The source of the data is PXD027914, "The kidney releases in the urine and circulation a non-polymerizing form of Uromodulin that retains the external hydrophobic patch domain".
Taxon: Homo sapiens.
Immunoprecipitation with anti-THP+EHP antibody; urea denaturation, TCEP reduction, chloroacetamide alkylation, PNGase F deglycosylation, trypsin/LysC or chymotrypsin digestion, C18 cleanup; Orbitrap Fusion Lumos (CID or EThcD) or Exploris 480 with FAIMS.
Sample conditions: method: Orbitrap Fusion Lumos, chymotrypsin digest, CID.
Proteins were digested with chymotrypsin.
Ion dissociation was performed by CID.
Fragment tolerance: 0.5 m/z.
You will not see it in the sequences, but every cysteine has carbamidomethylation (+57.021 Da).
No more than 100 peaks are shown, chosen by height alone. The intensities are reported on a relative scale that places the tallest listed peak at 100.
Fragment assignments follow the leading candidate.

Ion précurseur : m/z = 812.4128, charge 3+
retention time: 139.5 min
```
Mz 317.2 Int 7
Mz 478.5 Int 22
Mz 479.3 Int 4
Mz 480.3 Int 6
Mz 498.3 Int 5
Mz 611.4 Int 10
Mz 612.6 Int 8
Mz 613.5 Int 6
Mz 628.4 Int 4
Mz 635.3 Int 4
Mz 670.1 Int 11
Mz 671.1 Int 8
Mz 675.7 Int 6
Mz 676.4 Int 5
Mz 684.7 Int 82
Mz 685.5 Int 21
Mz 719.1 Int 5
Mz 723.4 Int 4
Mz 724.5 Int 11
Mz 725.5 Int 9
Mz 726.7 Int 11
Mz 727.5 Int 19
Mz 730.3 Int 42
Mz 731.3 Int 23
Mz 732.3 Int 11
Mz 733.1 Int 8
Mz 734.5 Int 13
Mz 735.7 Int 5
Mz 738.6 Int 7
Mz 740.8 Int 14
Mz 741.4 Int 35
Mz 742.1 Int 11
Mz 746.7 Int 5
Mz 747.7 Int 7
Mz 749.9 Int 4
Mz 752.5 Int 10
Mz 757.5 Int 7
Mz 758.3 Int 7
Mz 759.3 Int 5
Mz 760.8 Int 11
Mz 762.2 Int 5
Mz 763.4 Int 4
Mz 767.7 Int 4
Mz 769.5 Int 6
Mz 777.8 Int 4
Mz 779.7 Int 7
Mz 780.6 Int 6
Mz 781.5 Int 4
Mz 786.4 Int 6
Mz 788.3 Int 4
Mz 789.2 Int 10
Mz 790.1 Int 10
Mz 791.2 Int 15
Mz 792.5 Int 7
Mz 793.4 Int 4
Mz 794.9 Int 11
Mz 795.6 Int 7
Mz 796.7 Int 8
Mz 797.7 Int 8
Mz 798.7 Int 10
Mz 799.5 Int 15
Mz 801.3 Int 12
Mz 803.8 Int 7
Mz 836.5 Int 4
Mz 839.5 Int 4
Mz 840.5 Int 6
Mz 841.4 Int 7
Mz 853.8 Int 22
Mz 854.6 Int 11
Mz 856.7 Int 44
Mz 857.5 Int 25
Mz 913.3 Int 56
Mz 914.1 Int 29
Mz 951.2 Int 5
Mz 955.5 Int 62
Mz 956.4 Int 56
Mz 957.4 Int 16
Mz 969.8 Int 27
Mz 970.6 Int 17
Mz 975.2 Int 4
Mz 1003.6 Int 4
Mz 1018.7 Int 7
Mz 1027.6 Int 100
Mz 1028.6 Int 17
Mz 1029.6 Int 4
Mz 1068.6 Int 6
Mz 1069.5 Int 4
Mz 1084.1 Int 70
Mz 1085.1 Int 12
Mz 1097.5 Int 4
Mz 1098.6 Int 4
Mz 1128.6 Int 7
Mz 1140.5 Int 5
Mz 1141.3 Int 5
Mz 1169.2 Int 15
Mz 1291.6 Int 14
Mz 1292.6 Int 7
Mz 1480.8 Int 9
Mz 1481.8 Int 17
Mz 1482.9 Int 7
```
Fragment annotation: y6 (730.3) | y8 (955.5) | y8++ (478.5) | y9 (1068.6) | y11++ (670.1) | y12++ (734.5) | y14++ (856.7) | y15++ (913.3) | y16++ (969.8) | b5 (498.3) | b6 (611.4) | b7 (724.5) | b8 (839.5) | b10 (1097.5) | b12++ (684.7) | b13 (1480.8) | b13++ (740.8) | b15++ (853.8) | b5-H2O (480.3) | y6 M+1 (731.3) | y9 M+1 (1069.5)
Interpretation: VGILDILDEENRLPQPSDQHF
Reliability: almost certain, 99%
Elemental formula: C107H167N29O36; Calculated mass: 2434.2129 Da; Mass error: +1.5 ppm; Protein match: Unconventional myosin-VI (MYO6, Q9UM54); Protein positions: 523-543; Species: Homo sapiens; Precursor neutral mass: 2434.217 Da; Order not fixed by the main ion series: V1-D5, N11-R12, P14-Q15, P16-F21